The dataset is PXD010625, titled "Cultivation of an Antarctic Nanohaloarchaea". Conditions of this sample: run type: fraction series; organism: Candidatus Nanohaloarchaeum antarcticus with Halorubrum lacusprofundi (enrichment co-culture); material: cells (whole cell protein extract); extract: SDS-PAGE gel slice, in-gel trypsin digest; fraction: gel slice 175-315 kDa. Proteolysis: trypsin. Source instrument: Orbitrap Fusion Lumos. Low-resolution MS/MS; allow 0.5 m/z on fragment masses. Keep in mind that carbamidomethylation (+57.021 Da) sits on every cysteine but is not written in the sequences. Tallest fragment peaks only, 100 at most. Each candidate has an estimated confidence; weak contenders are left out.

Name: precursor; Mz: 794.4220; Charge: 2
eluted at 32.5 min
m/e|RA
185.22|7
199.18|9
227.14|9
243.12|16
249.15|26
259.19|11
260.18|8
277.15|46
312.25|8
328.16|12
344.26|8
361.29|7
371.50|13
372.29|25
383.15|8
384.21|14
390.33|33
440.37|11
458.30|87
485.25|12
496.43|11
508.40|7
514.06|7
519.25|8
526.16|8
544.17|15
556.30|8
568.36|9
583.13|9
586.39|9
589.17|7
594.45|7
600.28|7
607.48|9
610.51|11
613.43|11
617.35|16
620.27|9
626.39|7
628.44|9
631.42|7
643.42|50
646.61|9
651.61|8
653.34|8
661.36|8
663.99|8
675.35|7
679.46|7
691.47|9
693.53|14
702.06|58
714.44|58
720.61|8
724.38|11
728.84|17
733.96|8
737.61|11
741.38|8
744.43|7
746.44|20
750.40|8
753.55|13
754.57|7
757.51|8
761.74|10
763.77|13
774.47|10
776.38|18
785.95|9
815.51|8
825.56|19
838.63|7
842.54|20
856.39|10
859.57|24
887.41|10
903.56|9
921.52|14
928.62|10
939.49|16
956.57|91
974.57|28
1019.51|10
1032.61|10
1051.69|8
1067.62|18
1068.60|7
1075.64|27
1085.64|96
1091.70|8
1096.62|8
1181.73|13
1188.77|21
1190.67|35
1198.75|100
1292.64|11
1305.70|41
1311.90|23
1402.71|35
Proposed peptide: EFILENQAGQPTLK (prob. 99%)
Modifications: none
Chemical formula: C71H114N18O23
Calculated mass: 1586.8304 Da
Bond coverage: 10 of 13
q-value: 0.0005
Neutral mass: 1586.829 Da
Labelled peaks:
1198.75: y11
1085.64: y10
956.57: y9
458.30: y4
714.44: y7
643.42: y6
277.15: b2
390.33: b3
974.57: a9
249.15: a2
372.29: b3-18
1311.90: y12
842.54: y8
746.44: b6
1067.62: y10-18
485.25: b4-18
259.19: b2-18
440.37: y4-18
856.39: b7-18
568.36: y5-18
586.39: y5
344.26: y3-17
626.39: y6-17
361.29: y3